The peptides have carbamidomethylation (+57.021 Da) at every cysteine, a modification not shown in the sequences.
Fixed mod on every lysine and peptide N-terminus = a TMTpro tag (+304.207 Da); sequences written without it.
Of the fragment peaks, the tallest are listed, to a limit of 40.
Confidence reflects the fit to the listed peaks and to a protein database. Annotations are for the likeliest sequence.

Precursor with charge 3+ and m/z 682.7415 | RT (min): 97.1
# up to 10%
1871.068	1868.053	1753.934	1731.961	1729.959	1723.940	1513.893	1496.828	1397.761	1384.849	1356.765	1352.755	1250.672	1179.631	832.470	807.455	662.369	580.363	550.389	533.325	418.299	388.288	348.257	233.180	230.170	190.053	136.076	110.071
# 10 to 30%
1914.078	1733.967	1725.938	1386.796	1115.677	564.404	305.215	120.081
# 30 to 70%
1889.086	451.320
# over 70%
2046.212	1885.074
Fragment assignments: nothing assigned
Rank 1: unassigned

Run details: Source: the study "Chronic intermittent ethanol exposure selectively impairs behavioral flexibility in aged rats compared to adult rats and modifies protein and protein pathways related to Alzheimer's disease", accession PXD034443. The origin of the sample is Rattus norvegicus. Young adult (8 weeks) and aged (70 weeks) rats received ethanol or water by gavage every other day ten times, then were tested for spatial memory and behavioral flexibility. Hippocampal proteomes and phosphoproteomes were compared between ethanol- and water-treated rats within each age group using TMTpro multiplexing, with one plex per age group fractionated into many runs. Sample details: material: hippocampus; time: aged (70 weeks old at start); tmt mix: ethanol gavage and water gavage rats; fraction: 12. The digesting enzyme was trypsin. What were the spectra measured on? Q Exactive HF.